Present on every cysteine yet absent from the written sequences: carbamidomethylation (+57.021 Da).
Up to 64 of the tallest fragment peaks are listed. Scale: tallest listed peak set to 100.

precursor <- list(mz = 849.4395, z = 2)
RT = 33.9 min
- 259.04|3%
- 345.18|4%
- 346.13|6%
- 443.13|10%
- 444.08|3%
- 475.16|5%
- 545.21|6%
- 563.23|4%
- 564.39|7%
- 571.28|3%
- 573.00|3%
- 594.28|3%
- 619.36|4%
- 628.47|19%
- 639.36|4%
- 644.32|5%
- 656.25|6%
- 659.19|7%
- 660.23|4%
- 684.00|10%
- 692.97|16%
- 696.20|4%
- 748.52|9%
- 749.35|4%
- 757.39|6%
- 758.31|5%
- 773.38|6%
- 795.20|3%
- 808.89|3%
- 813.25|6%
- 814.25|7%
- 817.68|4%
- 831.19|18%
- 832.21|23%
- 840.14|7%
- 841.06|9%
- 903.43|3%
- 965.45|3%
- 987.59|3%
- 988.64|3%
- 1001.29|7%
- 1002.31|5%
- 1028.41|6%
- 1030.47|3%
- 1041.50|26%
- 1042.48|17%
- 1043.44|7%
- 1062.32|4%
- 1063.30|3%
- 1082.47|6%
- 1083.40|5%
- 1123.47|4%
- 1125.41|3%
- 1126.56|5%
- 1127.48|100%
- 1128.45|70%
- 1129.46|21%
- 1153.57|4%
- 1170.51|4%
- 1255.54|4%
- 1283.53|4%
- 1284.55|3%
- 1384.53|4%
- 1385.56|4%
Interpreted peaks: 345.18 (y3 +VAR), 545.21 (y5 +AE), 644.32 (y6 +V), 773.38 (y7 +E), 1030.47 (y9 +QE), 1127.48 (y10 +P), 564.39 (y10++), 1255.54 (y11 +K), 628.47 (y11++), 1384.53 (y12 +E), 692.97 (y12++), 757.39 (y13++ +E), 443.13 (b4), 571.28 (b5 +K), 1153.57 (b10), 684.00 (y12-H2O++), 748.52 (y13-H2O++), 444.08 (b4 isotope), 1128.45 (y10 isotope), 1385.56 (y12 isotope)
Suggested sequence: ALEEKPQEEVAEVAR
P(correct): 0.99
Alternative assignments: -
Mass error: +0.7 ppm
Bond coverage: 9 of 14
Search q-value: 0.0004
Precursor neutral mass: 1696.864 Da
Order not shown by the fragments: A1-L2, Q7-E8, A11-E12, V13-R15

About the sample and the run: The proteins were cleaved with trypsin. MS/MS fragmentation: CID. Fragment m/z values are accurate only to about 0.5.